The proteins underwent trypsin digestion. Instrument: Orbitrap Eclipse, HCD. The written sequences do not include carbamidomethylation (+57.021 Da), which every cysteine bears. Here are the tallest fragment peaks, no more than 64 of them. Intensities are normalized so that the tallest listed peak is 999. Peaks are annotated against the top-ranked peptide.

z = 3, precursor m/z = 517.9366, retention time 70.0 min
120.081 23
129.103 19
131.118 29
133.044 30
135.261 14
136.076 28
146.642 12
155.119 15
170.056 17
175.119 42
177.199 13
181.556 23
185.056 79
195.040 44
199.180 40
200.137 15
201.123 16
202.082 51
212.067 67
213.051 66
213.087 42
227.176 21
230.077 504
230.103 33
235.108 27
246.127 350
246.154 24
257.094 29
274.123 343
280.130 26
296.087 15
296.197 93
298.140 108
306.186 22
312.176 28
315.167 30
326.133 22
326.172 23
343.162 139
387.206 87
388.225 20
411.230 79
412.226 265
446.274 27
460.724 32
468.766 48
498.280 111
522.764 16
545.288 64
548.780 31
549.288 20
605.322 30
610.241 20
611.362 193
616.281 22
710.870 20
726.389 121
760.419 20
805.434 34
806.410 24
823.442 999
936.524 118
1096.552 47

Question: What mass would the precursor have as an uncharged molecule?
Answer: The value is 1550.788 Da, the product of (m/z − 1.00728) and 3.

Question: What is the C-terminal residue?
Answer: That is arginine (R).

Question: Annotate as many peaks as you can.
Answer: y7 (823.442), b2 (230.077), internal LC-CO (246.127), internal LC (274.123), y7^2 (412.226), y5 (611.362), b3 (343.162), y6 (726.389), y8 (936.524), y4 (498.280), internal ILC (387.206), b2-H2O (212.067), b2-NH3 (213.051), a2 (202.082), y8^2 (468.766), y9 (1096.552), internal PD (213.087), y1 (175.119), internal IL-CO (199.180), y7-H2O (805.434), y9^2 (548.780), a3 (315.167), y10^2 (605.322), imm. C(cam) (133.044), y2 (312.176), y7-NH3 (806.410), internal IPD (326.172), b5 (616.281), y5^2 (306.186), b3-NH3 (326.133), internal IL (227.176), internal LS (201.123)

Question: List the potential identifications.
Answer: DNILCIPDLSVHR, near certain

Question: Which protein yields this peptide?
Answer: Uncharacterized protein (A0A0K2TLD0), residues 135 to 147.

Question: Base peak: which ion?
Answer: Peak m/z 823.442 -> y7: the last 7 residues (PDLSVHR), charge 1+.

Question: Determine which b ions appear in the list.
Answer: b2, b3 and b5.

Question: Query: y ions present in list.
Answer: y1, y2, y4, y5, y6, y7, y8, y9 and y10.